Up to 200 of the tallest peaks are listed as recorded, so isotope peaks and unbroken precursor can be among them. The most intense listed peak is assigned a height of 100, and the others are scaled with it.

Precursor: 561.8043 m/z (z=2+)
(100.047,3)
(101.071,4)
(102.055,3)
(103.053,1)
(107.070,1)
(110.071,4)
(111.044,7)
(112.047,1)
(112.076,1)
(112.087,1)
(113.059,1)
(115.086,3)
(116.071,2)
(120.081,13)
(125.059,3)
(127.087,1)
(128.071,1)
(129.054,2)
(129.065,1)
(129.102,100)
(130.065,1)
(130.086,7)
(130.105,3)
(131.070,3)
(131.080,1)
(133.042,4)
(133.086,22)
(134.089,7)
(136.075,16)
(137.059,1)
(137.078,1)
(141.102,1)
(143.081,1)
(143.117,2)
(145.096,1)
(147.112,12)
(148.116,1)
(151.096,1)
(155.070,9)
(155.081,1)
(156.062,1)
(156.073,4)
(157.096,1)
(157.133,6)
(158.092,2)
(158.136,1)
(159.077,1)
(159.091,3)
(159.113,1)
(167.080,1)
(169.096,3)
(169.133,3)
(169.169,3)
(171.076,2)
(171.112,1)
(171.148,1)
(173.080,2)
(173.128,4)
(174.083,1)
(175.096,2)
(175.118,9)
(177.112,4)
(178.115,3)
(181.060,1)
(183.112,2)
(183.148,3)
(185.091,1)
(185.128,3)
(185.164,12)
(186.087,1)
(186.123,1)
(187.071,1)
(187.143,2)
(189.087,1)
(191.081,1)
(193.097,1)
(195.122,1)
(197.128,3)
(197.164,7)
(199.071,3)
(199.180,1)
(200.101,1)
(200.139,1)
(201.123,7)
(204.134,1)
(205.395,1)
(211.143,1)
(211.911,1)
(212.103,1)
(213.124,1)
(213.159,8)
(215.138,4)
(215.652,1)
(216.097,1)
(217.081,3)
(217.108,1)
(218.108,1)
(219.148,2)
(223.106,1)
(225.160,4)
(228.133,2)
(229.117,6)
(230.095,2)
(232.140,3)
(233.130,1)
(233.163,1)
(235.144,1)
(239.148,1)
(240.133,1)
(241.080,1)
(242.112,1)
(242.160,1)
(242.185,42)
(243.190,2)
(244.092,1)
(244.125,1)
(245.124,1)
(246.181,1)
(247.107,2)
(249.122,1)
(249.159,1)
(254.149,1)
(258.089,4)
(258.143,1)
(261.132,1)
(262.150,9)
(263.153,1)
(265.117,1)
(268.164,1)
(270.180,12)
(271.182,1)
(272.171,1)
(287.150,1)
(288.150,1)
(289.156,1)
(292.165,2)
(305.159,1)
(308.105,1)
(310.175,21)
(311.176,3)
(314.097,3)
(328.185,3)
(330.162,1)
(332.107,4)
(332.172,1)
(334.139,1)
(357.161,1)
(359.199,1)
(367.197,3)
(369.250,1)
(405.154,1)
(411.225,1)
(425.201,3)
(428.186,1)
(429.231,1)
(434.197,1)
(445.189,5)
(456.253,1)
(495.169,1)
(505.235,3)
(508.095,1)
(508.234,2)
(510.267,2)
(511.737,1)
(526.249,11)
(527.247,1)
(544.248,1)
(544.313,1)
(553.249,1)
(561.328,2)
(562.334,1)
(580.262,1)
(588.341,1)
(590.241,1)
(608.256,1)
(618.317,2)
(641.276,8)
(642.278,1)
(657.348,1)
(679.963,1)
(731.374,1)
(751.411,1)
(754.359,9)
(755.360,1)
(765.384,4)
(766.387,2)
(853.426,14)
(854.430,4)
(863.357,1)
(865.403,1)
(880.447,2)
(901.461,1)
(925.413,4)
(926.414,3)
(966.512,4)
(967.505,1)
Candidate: [Carbamidomethyl]-VLVLDTDYK
Confidence in the match: 85%
Not ruled out: other (prob. 15%)
Mods: carbamidomethylation on the N-terminus | Monoisotopic mass: 1121.5968 Da | Error: -2.5 ppm | Share of listed intensity explained: 53% | Backbone bonds with an ion: 8 of 8 | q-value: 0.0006 | Source protein: Beta-lactoglobulin (LGB, P02754) | Location: 108-116 | Taxon: Bos taurus | Neutral mass: 1121.594 Da | Stretches of unproven order: none
Explained peaks: y1 at 147.11, y2 at 310.18, y3 at 425.20, y4 at 526.25, y5 at 641.28, y6 at 754.36, y7 at 853.43, y8 at 966.51, b1 at 157.10, b2 at 270.18, b3 at 369.25, y1-17 at 130.09, y2-18 at 292.17, y4-18 at 508.23, a1 at 129.10, a2 at 242.19, int. LV-28 at 185.16, int. DT-28 at 189.09, int. DT-18 at 199.07, int. LD-28 at 201.12, int. LV at 213.16, int. DT at 217.08, int. LD at 229.12, int. DTD-18 at 314.10, int. VLD at 328.19, int. DTD at 332.11, int. VLDT at 429.23, int. LDTD at 445.19, int. DTDY at 495.17, Y immonium at 136.08, a1 iso1 at 130.11, Y immonium iso1 at 137.08, y1 iso1 at 148.12, a2 iso1 at 243.19, b2 iso1 at 271.18, y2 iso1 at 311.18, y4 iso1 at 527.25, y5 iso1 at 642.28, y6 iso1 at 755.36, y7 iso1 at 854.43

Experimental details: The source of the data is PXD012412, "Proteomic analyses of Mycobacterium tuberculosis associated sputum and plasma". The study's record names Mycobacterium tuberculosis and Homo sapiens. Proteomic survey of sputum and blood plasma from people with active tuberculosis, latent tuberculosis and healthy individuals, aiming to find biomarkers that distinguish infection outcomes. The sample: extract: FASP tryptic digest. The peptides result from digestion with trypsin. Precursors were fragmented using HCD; instrument: Q Exactive.